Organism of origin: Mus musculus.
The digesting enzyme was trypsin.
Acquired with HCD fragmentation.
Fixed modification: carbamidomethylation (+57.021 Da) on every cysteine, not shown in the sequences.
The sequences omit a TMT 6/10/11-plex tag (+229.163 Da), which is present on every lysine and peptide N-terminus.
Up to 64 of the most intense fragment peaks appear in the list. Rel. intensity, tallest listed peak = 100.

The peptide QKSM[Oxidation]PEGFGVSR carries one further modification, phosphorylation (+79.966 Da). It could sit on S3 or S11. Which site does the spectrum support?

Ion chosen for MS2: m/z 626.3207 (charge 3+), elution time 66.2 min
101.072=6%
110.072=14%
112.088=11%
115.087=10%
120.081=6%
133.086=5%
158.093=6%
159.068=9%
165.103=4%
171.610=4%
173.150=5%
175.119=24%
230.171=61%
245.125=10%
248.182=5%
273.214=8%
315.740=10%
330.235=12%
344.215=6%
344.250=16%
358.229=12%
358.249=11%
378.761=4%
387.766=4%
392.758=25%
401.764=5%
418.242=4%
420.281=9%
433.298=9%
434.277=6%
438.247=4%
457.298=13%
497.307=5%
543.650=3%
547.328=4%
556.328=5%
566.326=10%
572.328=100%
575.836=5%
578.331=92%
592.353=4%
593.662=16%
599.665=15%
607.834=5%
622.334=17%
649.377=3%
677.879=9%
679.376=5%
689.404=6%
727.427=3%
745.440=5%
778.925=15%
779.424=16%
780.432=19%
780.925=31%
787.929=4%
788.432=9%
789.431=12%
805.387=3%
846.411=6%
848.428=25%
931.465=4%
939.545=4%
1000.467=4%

It is on S3, making the peptide QKS[Phospho]M[Oxidation]PEGFGVSR. The signal assigned to y4 at 418.242, y6 at 622.334 and y8 at 848.428 is compatible with S3 and not with S11.

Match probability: 99%
Assigned peaks: whole tag = 230.171, y8 = 848.428, b3-H3PO4^2 = 392.758, y1 = 175.119, y6 = 622.334, precursor-H3PO4^3 = 593.662, b1 = 358.229, a1 = 330.235, b2^2 = 358.249, imm R-NH3 = 112.088, y2-NH3 = 245.125, imm F = 120.081, y1-NH3 = 158.093, imm Q = 101.072, b7-H3PO4^2 = 607.834, y9-CH4SO = 931.465, y4 = 418.242